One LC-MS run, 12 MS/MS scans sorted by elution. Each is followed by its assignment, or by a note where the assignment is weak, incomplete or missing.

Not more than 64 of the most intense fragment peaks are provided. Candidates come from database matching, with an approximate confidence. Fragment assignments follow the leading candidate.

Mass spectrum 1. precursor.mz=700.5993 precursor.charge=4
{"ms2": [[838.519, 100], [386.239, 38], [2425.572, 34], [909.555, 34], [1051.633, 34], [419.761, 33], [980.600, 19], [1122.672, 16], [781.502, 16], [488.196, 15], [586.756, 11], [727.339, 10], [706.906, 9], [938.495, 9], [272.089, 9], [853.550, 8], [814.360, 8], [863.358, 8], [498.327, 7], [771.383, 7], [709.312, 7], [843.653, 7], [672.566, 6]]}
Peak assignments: 386.239 [y4], 838.519 [y8], 419.761 [y8++], 909.555 [y9 +A], 980.600 [y10 +A], 1051.633 [y11 +A], 1122.672 [y12 +A], 771.383 [y25+++], 488.196 [b5]
Leading candidate: AAEDTPPATASSDSSSTTAAAAPAK(cam)VPAAK
Conf.: speculative

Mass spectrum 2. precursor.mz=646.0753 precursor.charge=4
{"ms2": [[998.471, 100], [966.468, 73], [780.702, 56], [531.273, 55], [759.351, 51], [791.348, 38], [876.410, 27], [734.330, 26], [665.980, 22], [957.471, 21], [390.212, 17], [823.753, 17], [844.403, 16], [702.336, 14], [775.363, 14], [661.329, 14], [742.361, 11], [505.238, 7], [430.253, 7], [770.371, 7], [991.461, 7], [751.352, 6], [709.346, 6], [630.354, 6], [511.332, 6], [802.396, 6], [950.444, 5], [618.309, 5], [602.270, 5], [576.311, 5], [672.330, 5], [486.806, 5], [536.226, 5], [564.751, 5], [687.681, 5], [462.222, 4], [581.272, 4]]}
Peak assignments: 390.212 [y4], 505.238 [y5 +D], 661.329 [y7 +GV], 734.330 [y14++], 791.348 [y15++ +N], 876.410 [y17++ +GI], 998.471 [y19++ +PF], 665.980 [y19+++], 780.702 [y22+++ +TDK]
Leading candidate: IKTDKPFGINGSM(diox)DLRDGVDASGR
Conf.: speculative

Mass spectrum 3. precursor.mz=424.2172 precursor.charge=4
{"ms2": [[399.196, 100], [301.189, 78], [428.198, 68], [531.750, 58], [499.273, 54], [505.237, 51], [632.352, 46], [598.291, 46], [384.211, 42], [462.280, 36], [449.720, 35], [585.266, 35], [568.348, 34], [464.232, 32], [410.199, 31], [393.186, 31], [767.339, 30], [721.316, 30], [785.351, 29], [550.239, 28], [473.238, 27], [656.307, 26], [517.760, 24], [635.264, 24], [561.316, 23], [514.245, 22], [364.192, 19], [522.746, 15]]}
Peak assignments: 301.189 [y3 +GPK], 561.316 [y5 +LM(ox)], 632.352 [y6 +A], 785.351 [y7 +E(al)], 393.186 [y7++], 449.720 [y8++ +L], 514.245 [y9++ +E], 598.291 [y11++ +PA], 568.348 [y6-CH4SO], 767.339 [y7-H2O], 505.237 [y9-H2O++], 522.746 [b10-H2O++], 635.264 [int(PAELE(al)A)]
Leading candidate: VKPSSPAELEALM(ox)GPK + an aluminium ion in place of three protons (+23.958 Da) (site open)
Conf.: tentative

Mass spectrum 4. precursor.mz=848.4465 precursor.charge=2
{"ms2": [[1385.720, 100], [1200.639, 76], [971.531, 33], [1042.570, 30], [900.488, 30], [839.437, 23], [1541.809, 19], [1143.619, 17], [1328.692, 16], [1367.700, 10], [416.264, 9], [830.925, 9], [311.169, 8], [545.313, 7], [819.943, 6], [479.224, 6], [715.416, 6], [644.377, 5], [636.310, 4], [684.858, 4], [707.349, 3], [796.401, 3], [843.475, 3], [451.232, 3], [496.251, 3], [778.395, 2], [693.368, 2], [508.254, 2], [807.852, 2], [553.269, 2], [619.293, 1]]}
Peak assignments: 416.264 [y4], 545.313 [y5 +E], 644.377 [y6 +V], 715.416 [y7 +A], 843.475 [y8 +Q], 900.488 [y9 +G], 971.531 [y10 +A], 1042.570 [y11 +A], 1143.619 [y12 +T], 1200.639 [y13 +G], 1328.692 [y14 +Q], 1385.720 [y15 +G], 693.368 [y15++], 1541.809 [y17 +GV], 819.943 [y18++ +P], 311.169 [b4], 496.251 [b6 +GQ], 553.269 [b7 +G], 796.401 [b10 +TAA], 1367.700 [y15-H2O], 684.858 [y15-NH3++], 479.224 [b6-NH3], 636.310 [b8-H2O], 707.349 [b9-H2O], 778.395 [b10-H2O], 839.437 [precursor-H2O++]
Leading candidate: GPGVGQGTAAGQAVEGIAR
Conf.: firm
Molecular formula: C70H118N24O25
Error: +5.0 ppm
Share of listed intensity explained: 96%
Cleavage: one end was not made by the enzyme

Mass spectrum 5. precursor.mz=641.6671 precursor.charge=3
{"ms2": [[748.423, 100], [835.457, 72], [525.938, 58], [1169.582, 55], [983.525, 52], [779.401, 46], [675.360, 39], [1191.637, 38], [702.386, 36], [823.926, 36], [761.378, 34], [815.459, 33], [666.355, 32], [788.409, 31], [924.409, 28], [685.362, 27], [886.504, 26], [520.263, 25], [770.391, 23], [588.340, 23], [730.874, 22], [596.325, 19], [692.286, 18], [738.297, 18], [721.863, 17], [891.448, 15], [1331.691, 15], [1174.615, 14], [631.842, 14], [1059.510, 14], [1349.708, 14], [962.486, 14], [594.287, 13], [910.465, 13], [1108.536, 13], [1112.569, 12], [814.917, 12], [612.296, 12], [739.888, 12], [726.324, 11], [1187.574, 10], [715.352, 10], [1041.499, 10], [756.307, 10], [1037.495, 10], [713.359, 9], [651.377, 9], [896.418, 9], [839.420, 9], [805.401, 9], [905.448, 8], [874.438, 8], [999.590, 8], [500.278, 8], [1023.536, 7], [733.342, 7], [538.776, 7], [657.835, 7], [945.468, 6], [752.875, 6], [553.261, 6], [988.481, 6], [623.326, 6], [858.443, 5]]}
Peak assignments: none made
Leading candidate: no reliable match

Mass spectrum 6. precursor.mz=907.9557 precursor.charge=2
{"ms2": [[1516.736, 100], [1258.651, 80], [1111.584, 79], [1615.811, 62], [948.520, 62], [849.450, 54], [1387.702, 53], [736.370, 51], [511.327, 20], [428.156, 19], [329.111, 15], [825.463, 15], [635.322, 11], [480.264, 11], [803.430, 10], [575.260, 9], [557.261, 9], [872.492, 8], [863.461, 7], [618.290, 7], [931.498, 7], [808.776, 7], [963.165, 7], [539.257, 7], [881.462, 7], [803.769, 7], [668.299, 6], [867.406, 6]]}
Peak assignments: 635.322 [y5], 736.370 [y6 +T], 849.450 [y7 +I], 948.520 [y8 +V], 1111.584 [y9 +Y], 1258.651 [y10 +F], 1387.702 [y11 +E], 1516.736 [y12 +E], 1615.811 [y13 +V], 557.261 [b5], 867.406 [b7 +FY], 618.290 [y5-NH3], 931.498 [y8-NH3], 539.257 [b5-H2O]
Leading candidate: AQVEEFYVITW(kyn)NSPK
Conf.: good
Molecular formula: C84H123N19O26
Error: +4.5 ppm
Share of listed intensity explained: 80%

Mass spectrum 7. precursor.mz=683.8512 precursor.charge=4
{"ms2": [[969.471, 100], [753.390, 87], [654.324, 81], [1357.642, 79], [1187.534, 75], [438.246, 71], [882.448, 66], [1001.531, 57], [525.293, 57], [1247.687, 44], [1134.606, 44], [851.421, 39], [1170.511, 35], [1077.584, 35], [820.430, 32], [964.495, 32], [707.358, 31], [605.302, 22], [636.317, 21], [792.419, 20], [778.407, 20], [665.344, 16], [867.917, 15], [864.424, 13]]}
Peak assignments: 438.246 [y4], 654.324 [y6 +ES], 753.390 [y7 +V], 882.448 [y8 +E], 969.471 [y9 +S], 1187.534 [y10 +W(diox)], 1357.642 [y12 +GI], 792.419 [y14++ +LL], 1001.531 [y18++], 636.317 [y6-H2O], 864.424 [y8-H2O], 1170.511 [y10-NH3]
Leading candidate: AGGIGEVM(ox)PAHILLGIW(diox)SEVESPGHK
Conf.: tentative

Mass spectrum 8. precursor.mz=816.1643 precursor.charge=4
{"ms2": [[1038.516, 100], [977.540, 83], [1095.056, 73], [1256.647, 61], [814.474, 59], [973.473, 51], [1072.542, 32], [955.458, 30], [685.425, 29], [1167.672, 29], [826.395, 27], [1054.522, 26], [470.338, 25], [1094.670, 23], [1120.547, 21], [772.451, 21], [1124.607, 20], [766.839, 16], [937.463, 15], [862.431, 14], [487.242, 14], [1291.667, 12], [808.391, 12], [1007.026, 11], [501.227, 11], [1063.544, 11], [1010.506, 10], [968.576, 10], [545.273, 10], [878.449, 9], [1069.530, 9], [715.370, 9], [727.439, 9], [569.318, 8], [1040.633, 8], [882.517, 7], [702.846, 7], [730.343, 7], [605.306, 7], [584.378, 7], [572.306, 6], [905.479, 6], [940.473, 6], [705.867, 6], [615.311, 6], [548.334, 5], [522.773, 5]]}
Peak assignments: 470.338 [y4], 584.378 [y5 +N], 685.425 [y6 +T], 814.474 [y7 +E], 977.540 [y8 +Y], 1124.607 [y9 +F], 1038.516 [y17++], 1095.056 [y18++ +L], 501.227 [b4], 826.395 [b7 +PID], 973.473 [b8 +F], 487.242 [b8++], 1072.542 [b9 +V], 808.391 [b7-H2O], 955.458 [b8-H2O], 1054.522 [b9-H2O]
Leading candidate: EEKNPIDFVLGFM(ox)TKQDQFYETNPLLK via the M+1 peak
Conf.: good
Molecular formula: C149H226N34O46S
Share of listed intensity explained: 61%

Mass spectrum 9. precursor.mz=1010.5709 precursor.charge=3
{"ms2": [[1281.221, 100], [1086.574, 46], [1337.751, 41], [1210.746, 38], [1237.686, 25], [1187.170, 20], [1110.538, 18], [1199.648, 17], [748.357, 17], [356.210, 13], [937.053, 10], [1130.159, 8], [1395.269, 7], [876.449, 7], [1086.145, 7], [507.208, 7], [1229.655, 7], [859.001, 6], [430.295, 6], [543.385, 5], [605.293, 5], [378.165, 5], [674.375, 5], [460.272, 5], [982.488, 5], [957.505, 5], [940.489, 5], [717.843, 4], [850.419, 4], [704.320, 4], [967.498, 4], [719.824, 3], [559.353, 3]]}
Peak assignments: 430.295 [y4], 543.385 [y5 +I], 1210.746 [y12], 859.001 [y17++], 937.053 [y19++ +GV], 1086.145 [y22++ +GQI], 1187.170 [y24++ +N(deam)S], 1237.686 [y25++ +T], 1281.221 [y26++ +S], 1337.751 [y27++ +L]
Leading candidate: EIILSTN(deam)SGQIGVLANHAPIATAVDIGILK
Conf.: fair
Alternative assignments: EIILSTNSGQ(deam)IGVLANHAPIATAVDIGILK (speculative)
The doubt is over which residue is modified.
Taxon: Arabidopsis thaliana

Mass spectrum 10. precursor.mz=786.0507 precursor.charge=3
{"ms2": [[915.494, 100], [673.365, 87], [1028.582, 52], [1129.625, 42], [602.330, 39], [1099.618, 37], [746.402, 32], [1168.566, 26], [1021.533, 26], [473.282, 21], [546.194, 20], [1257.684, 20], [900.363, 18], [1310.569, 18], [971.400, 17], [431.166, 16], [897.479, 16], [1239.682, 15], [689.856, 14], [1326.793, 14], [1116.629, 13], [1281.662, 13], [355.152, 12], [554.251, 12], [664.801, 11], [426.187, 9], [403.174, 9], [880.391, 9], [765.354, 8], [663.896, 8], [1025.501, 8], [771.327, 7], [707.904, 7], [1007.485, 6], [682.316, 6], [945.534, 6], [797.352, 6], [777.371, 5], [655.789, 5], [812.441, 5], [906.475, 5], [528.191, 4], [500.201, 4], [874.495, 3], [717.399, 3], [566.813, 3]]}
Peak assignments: 473.282 [y4], 602.330 [y5 +E], 673.365 [y6 +A], 915.494 [y8 +EI], 1028.582 [y9 +L], 1129.625 [y10 +T], 1257.684 [y11 +Q], 771.327 [b7], 900.363 [b8 +E], 971.400 [b9 +A], 897.479 [y8-H2O], 1239.682 [y11-H2O], 528.191 [b5-H2O], 1310.569 [b12-H2O], 682.316 [int(PQEAQQ)]
Leading candidate: N(deam)SDIDPQEAQQTLEIAEANLR
Conf.: fair
Alternative assignments: NSDIDPQ(deam)EAQQTLEIAEANLR (speculative)
The doubt is over which residue is modified.
Taxon: Arabidopsis thaliana

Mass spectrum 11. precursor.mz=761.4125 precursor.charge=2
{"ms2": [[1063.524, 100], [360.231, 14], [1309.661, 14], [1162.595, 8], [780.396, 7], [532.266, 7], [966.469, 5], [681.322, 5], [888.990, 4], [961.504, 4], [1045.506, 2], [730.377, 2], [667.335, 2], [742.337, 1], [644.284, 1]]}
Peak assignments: 681.322 [y5], 780.396 [y6 +V], 966.469 [y7 +W], 1063.524 [y8 +P], 532.266 [y8++], 1162.595 [y9 +V], 1309.661 [y10 +F], 360.231 [b3 +VLF], 1045.506 [y8-H2O]
Leading candidate: VLFVPWVE(me)TDFR
Conf.: tentative
Alternative assignments: VLFVPWVETD(me)FR (speculative); VLFVPWVETDFR(me) (speculative)
The doubt is over which residue is modified.

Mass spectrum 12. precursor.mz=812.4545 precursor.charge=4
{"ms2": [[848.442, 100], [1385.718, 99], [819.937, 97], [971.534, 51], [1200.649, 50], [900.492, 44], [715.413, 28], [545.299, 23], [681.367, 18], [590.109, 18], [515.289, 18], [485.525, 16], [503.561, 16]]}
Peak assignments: 545.299 [y5], 715.413 [y7 +AV], 900.492 [y9 +GQ], 971.534 [y10 +A], 1200.649 [y13 +GTA], 1385.718 [y15 +GQ], 819.937 [y18++ +PGV], 848.442 [y19++ +G], 515.289 [b6]
Leading candidate: VSAASVIAAGLAVGLASIGPGVGQGTAAGQAVEGIAR
Conf.: good
Molecular formula: C140H240N42O46
Error: +4.8 ppm
Share of listed intensity explained: 88%
Cleavage: one end was not made by the enzyme

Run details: Taxonomy: Arabidopsis thaliana. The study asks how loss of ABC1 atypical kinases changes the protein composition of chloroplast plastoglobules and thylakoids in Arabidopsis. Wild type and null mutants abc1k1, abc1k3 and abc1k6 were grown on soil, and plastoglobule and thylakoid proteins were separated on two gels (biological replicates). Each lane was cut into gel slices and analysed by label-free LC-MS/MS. Enzyme: trypsin. Run on Q Exactive.